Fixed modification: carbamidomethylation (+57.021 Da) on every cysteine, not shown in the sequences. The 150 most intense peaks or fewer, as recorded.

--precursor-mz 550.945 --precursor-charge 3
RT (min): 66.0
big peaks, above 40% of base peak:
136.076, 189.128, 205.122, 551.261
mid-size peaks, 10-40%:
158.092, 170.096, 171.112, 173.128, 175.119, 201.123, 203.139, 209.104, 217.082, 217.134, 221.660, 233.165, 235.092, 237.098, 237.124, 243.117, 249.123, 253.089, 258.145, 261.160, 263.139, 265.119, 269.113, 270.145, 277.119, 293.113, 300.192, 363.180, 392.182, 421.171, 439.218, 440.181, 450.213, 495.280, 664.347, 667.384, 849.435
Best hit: VYEFLSTFITSGMR 90%
Matched intensity: 24%
Bonds covered: 6 of 13
Protein: Phospholipid transfer protein (PLTP, F7CR03)
Residues: 215-228
Protein's organism: Equus caballus
Assigned peaks: 136.076 (imm. Y), 450.213 (y_4), 664.347 (y_6), 175.119 (y_1), 263.139 (b_2), 440.181 (internal-YEF), 363.180 (y_3), 392.182 (b_3), 158.092 (y_1-NH3)

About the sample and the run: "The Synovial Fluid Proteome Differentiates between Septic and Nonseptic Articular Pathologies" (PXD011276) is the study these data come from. The sample was obtained from Equus caballus. Proteins were subjected to digestion with trypsin. The peptides were measured on Q Exactive.